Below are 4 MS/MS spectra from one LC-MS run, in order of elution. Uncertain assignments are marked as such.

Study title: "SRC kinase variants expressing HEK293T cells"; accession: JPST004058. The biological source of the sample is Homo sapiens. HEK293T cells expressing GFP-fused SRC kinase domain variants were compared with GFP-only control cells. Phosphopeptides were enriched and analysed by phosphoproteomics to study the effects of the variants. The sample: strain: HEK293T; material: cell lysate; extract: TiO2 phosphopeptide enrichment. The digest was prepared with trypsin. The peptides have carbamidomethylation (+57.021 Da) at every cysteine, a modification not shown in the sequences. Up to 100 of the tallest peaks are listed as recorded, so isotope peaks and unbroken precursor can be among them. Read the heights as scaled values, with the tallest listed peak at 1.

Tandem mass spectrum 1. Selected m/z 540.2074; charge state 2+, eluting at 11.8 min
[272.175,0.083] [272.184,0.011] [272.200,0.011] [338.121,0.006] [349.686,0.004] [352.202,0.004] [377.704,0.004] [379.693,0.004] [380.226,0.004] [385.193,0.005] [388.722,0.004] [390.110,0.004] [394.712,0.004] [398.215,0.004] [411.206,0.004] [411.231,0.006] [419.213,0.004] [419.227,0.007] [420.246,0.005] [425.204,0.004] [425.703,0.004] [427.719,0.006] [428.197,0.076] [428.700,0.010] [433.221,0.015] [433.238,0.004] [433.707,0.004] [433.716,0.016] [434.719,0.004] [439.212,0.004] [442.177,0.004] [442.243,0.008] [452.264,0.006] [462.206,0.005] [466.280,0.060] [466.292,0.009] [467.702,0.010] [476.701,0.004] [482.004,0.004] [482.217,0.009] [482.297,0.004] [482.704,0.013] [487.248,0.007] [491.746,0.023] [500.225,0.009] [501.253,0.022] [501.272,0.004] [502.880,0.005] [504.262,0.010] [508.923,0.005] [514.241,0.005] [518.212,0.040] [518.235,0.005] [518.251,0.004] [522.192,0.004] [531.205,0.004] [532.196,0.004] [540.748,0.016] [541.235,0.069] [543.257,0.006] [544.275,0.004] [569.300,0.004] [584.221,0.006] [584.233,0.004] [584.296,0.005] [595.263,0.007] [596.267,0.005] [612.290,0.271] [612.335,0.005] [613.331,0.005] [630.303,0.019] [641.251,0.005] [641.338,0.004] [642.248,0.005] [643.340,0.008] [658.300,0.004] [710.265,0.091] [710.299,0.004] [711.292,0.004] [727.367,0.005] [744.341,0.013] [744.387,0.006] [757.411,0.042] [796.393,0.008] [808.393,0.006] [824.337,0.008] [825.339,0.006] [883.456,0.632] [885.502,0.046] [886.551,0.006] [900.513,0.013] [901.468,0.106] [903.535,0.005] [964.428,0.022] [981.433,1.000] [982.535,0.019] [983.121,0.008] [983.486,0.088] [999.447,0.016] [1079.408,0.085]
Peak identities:
272.175,y2
428.197,y6++
428.700,y6++ M+1
504.262,y4-H3PO4
531.205,precursor-H2O++
543.257,b5-H3PO4
584.221,y4-H2O
641.251,b5
710.265,b6-H3PO4
757.411,y6-H3PO4
1079.408,precursor
Rank 1: GS[Phospho]PRYS[Phospho]PR
Match probability: 0.85
Could also be: another sequence or form 0.15
Chemical formula: C39H64N14O18P2 | Calculated mass: 1078.3998 Da | Organism: Homo sapiens

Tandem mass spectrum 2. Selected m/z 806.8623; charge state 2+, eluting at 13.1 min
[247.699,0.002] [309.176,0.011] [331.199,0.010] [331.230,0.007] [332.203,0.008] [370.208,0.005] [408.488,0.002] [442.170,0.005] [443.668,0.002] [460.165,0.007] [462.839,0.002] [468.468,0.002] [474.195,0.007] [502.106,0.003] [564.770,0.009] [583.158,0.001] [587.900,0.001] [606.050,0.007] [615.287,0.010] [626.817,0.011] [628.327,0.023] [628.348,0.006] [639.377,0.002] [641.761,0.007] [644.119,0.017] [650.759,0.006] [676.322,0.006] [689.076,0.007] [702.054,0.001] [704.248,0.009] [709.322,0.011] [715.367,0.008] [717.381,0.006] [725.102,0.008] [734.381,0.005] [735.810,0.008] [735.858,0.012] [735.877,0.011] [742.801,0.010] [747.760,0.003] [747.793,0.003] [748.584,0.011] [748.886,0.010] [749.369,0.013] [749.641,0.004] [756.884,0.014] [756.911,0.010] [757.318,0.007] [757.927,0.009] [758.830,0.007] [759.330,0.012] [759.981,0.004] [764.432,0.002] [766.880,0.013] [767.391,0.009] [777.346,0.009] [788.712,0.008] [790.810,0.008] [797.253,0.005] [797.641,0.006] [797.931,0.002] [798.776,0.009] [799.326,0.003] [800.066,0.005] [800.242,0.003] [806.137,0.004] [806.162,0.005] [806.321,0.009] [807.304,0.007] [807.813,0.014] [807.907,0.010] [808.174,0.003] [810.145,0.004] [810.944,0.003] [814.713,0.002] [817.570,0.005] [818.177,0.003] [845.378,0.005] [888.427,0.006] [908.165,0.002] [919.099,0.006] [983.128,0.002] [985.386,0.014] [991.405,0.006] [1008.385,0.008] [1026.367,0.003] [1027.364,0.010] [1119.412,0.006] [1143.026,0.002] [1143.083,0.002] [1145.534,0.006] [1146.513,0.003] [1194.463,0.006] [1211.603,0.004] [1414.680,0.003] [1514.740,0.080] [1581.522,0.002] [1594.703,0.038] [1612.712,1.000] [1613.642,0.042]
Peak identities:
331.199,y3
370.208,b4-H3PO4
628.327,y6
641.761,b11++
742.801,y13++
985.386,b8
1145.534,y10
1194.463,b10-NH3
1612.712,precursor
Rank 1: KGTT[Phospho]PPRS[Phospho]PEASPK
Match probability: 0.30
Could also be: KGT[Phospho]TPPRS[Phospho]PEASPK 0.25; KGT[Phospho]T[Phospho]PPRSPEASPK 0.05; another sequence or form 0.40

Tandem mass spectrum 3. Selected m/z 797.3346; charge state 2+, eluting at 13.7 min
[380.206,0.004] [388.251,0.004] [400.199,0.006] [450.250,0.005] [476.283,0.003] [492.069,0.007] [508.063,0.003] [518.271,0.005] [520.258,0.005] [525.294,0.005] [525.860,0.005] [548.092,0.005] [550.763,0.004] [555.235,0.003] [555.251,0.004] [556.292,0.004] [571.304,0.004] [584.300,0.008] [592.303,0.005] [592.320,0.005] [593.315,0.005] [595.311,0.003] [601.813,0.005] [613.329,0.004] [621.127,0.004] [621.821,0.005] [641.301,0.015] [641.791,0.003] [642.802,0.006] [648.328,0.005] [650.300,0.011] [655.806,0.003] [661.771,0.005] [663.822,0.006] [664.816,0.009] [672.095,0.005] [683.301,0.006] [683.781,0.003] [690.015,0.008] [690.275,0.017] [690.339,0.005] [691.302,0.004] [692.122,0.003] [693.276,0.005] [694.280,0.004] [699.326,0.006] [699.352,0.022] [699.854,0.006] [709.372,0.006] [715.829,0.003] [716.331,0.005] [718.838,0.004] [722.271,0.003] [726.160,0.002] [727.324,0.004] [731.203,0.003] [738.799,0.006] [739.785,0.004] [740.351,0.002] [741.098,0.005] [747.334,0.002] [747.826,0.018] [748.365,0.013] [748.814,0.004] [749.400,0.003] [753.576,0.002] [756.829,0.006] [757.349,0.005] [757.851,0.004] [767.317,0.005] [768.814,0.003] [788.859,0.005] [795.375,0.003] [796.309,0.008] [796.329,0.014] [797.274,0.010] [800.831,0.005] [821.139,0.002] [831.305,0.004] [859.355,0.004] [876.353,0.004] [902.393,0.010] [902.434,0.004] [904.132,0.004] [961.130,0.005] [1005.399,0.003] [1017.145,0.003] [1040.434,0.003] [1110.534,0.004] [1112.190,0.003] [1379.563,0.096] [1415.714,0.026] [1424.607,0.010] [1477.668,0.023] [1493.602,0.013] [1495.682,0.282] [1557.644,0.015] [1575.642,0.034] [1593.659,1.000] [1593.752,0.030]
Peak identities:
641.301,y11-H3PO4++
661.771,y10++
690.275,y11++
738.799,y12-H2O++
876.353,b8
902.393,y7
1379.563,y11
1593.659,precursor
Rank 1: VDGPRS[Phospho]PSY[Phospho]GRSR
Match probability: 0.35
Could also be: VDGPRS[Phospho]PSYGRS[Phospho]R 0.10; VDGPRS[Phospho]PS[Phospho]YGRSR 0.10; another sequence or form 0.45

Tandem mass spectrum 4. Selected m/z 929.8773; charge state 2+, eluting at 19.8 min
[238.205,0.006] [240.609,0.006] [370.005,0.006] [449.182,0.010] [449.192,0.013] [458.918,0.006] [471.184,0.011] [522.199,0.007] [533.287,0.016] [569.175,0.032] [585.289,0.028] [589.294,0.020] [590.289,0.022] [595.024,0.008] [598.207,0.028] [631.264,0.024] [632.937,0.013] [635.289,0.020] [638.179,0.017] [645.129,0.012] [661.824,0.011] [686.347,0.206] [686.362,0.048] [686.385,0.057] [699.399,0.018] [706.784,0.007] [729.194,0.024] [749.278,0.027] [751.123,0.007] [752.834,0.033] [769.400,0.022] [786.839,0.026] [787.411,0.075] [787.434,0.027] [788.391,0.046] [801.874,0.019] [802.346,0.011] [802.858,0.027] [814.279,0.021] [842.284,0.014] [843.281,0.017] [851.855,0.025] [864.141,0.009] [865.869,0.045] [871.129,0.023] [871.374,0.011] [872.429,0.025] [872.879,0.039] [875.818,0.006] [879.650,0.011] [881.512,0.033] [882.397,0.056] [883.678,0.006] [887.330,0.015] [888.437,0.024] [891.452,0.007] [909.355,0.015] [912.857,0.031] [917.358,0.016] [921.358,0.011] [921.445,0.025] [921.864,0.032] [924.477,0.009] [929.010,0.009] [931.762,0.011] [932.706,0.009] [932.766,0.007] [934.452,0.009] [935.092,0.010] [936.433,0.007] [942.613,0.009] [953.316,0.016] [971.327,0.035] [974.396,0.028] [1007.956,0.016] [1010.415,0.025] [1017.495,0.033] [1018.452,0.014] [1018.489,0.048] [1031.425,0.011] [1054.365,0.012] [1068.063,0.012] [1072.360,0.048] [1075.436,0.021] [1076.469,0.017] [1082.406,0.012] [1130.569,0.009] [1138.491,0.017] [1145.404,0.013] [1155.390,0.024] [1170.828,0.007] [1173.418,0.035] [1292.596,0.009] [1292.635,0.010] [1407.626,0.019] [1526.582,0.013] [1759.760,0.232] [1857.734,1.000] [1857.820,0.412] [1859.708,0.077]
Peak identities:
471.184,b5-H3PO4
589.294,y6
686.347,y7
729.194,b6
769.400,y8-H2O
787.411,y8
801.874,y15-H2O++
802.346,y15-NH3++
814.279,a7
842.284,b7
888.437,y9
921.358,precursor-NH3++
953.316,b8-H2O
971.327,b8
974.396,b9-H3PO4
1017.495,y10
1054.365,b9-H2O
1072.360,b9
1075.436,b10-H3PO4
1130.569,y11
1155.390,b10-H2O
1173.418,b10
1526.582,b14
Rank 1: S[Phospho]ASQDCIETTPGAQEGK
Match probability: 0.70
Could also be: SAS[Phospho]QDCIETTPGAQEGK 0.25
Organism: Homo sapiens